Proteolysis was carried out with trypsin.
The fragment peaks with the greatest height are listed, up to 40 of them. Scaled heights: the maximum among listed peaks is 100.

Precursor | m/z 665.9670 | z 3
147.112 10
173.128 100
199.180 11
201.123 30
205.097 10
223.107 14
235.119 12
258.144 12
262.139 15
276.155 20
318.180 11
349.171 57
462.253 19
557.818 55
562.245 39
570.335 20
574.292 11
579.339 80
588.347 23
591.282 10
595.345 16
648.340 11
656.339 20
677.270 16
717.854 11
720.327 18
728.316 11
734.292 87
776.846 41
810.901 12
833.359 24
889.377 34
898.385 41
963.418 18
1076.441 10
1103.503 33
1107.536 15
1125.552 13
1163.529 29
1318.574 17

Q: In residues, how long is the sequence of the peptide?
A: It has 19 residues.

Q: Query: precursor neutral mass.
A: 1994.879 Da, which is the difference m/z − 1.00728 multiplied by 3.

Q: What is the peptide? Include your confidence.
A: TVENPHLENEVGN(deam)GGGDEK, 0.99

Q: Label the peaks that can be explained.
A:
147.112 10 y1
173.128 100 a2
199.180 11 ?
201.123 30 b2
205.097 10 ?
223.107 14 ?
235.119 12 PH internal
258.144 12 y2-H2O
262.139 15 ?
276.155 20 y2
318.180 11 ?
349.171 57 ?
462.253 19 ?
557.818 55 ?
562.245 39 y6
570.335 20 ?
574.292 11 ?
579.339 80 ?
588.347 23 ?
591.282 10 PHLEN internal
595.345 16 ?
648.340 11 ?
656.339 20 ?
677.270 16 y7
717.854 11 ?
720.327 18 PHLENE internal
728.316 11 y14^2+
734.292 87 y8
776.846 41 y15^2+
810.901 12 ?
833.359 24 y9
889.377 34 y17-H2O^2+
898.385 41 y17^2+
963.418 18 ?
1076.441 10 y11
1103.503 33 ?
1107.536 15 ?
1125.552 13 ?
1163.529 29 b10
1318.574 17 y13

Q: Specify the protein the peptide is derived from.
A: Splicing factor, CC1-like protein (At2g16940, F4ILE1), residues 12 to 30; it is shared, with other genes numbering 3.